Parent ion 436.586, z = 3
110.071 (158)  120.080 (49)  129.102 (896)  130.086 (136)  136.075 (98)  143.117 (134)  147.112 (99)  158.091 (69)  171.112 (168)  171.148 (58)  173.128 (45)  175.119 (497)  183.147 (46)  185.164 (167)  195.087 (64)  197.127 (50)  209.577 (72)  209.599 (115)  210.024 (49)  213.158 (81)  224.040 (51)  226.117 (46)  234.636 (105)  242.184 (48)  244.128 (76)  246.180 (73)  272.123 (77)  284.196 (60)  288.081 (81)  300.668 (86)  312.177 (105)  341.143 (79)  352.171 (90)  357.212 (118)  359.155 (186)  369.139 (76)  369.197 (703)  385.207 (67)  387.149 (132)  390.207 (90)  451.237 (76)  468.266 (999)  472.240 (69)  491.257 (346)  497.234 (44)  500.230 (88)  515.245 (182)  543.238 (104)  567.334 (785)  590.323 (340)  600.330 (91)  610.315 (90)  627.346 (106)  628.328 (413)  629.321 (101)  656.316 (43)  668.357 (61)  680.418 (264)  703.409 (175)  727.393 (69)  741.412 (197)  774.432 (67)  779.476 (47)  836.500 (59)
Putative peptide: IKDN(deam)GVIVVGHR
Certainty: 0.70
Alternatives: KIDN(deam)GVIVVGHR - 0.30
Observed mass: 1306.736 Da
Explained peaks for the first candidate: 175.12 y1, 312.18 y2, 369.20 y3, 468.27 y4, 234.64 y4++, 567.33 y5, 680.42 y6, 836.50 y8, 242.18 b2, 357.21 b3, 472.24 b4, 628.33 b6, 741.41 b7, 158.09 y1-NH3, 352.17 y3-NH3, 451.24 y4-NH3, 610.32 b6-H2O, 600.33 a6, 185.16 internal-VI-CO, 195.09 internal-GH, 213.16 internal-VI, 244.13 internal-KD, 272.12 internal-N(deam)GV, 288.08 internal-DN(deam)G, 359.16 internal-KDN(deam), 385.21 internal-N(deam)GVI, 387.15 internal-DN(deam)GV, 110.07 immonium H

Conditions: The digestion used trypsin. Spectrometer: Q Exactive HF.